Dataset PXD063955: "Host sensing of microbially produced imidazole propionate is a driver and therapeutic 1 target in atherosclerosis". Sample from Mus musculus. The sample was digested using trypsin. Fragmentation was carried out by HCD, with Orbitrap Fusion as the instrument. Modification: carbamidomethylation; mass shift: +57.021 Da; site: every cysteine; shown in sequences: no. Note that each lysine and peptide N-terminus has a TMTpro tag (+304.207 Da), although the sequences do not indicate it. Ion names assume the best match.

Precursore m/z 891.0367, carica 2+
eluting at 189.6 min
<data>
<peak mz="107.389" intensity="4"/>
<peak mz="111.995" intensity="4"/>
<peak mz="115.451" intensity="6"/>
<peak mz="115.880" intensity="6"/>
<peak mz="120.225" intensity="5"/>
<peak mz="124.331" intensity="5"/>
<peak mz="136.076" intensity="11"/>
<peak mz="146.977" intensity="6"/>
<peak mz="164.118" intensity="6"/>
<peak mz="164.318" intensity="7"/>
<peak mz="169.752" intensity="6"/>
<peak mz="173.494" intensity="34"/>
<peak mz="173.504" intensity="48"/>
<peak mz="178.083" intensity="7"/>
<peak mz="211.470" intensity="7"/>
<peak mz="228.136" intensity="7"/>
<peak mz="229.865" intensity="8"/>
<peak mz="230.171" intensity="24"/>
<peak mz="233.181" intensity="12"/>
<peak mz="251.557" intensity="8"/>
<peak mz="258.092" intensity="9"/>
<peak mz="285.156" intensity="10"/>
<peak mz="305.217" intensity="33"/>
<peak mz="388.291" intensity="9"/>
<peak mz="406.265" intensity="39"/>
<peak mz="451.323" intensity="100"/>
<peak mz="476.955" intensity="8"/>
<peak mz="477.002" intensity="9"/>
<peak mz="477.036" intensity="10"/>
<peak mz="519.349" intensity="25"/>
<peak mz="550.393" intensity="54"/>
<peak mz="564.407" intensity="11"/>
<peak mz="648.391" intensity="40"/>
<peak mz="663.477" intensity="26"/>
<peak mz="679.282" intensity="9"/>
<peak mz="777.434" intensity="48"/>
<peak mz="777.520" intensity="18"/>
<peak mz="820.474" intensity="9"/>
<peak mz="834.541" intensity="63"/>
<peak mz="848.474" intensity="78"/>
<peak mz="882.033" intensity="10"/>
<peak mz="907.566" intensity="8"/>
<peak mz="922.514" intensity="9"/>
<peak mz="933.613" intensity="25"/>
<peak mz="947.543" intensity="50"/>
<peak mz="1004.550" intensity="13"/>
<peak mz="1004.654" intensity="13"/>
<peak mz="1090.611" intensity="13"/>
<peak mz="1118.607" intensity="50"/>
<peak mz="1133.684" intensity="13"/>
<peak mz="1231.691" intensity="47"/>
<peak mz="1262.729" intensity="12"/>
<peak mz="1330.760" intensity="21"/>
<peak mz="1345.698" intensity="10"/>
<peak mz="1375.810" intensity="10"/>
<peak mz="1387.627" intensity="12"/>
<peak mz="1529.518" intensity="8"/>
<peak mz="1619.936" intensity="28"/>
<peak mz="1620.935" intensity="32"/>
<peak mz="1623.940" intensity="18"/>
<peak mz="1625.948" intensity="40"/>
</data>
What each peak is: 451.323 [y1], 550.393 [y2], 663.477 [y3], 777.520 [y4], 834.541 [y5], 933.613 [y6], 1004.654 [y7], 1133.684 [y8], 1262.729 [y9], 1375.810 [y10], 406.265 [b1], 519.349 [b2], 648.391 [b3], 777.434 [b4], 848.474 [b5], 947.543 [b6], 1118.607 [b8], 1231.691 [b9], 1330.760 [b10], 820.474 [a5], 1090.611 [a8], 882.033 [prec-18^2+], 228.136 [internal NI], 285.156 [internal GNI], 305.217 [intact tag]
Match: TLEEAVGNIVK (almost certain, 99%)
Elemental formula: C67[13C]14H139N15[15N]4O24
Taxon: Mus musculus
Observed mass: 1780.059 Da